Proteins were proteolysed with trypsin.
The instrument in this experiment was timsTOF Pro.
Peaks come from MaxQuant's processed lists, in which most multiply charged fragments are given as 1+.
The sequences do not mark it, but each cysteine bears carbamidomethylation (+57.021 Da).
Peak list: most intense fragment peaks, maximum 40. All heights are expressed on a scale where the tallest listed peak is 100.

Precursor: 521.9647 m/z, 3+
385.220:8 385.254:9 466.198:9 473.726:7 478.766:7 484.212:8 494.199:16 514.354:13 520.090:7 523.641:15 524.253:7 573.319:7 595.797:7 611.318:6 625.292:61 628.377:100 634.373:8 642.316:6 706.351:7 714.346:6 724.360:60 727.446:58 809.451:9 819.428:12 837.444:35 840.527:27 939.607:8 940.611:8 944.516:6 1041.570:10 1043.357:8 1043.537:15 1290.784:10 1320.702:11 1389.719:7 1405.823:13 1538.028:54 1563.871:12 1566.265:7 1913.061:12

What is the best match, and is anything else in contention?
#1 GTDTHLVLVDLRPK, 99%

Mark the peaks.
y5 = 628.377; b6 = 625.292; b7 = 724.360; y6 = 727.446; b8 = 837.444; y7 = 840.527; b5-H2O = 494.199; y12 = 1405.823; prec = 1563.871; b8-H2O = 819.428; y11 = 1290.784; a8 = 809.451; internal DLR = 385.220; b7-H2O = 706.351

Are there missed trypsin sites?
Count: 0.